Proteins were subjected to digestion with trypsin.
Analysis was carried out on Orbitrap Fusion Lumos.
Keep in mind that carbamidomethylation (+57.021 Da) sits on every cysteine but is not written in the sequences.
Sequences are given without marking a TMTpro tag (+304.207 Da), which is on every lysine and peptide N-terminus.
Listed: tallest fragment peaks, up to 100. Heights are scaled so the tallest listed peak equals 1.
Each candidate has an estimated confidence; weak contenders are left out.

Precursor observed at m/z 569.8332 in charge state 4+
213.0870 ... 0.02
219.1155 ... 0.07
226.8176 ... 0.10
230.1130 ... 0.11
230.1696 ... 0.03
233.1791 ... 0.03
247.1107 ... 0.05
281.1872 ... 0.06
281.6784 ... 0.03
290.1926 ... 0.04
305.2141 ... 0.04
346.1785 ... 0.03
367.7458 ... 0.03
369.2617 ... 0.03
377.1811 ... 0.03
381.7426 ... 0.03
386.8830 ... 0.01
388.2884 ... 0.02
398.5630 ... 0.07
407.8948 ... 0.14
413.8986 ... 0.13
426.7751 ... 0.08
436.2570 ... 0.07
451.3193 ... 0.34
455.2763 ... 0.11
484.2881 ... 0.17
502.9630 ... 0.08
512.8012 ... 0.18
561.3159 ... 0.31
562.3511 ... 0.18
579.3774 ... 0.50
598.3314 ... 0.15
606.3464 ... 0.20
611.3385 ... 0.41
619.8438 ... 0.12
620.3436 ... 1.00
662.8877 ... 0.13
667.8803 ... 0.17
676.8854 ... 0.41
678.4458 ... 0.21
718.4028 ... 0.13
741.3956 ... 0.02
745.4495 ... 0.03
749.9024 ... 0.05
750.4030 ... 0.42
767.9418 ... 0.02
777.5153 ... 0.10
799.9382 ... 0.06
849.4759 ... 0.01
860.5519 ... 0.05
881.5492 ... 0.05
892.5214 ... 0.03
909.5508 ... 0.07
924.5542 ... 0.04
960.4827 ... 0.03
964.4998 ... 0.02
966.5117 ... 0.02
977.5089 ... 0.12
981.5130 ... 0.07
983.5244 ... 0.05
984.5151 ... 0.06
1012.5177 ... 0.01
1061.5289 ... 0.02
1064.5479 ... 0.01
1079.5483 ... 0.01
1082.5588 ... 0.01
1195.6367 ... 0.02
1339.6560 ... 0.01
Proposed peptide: KDDGNTIM(ox)VVQK, probability 99%
Mods: oxidation on M8
Elemental formula: C80[13C]21H173N19[15N]6O30S
Calculated mass: 2275.3028 Da
Precursor mass error: +0.4 ppm
Bond coverage: 10 of 11
Precursor neutral mass: 2275.304 Da
Order not fixed by the main ion series: N5-T6
Explained peaks: 451.3193 y1, 579.3774 y2, 290.1926 y2²⁺, 678.4458 y3, 777.5153 y4, 924.5542 y5, 369.2617 b1²⁺, 426.7751 b2²⁺, 484.2881 b3²⁺, 512.8012 b4²⁺, 620.3436 b6²⁺, 676.8854 b7²⁺, 750.4030 b8²⁺, 799.9382 b9²⁺, 849.4759 b10²⁺, 562.3511 y2-NH3, 281.6784 y2-NH3²⁺, 860.5519 y5-CH4SO, 611.3385 b6-H2O²⁺, 667.8803 b7-H2O²⁺, 741.3956 b8-H2O²⁺, 219.1155 int. M(ox)V-CO, 247.1107 int. M(ox)V, 346.1785 int. M(ox)VV, 305.2141 intact tag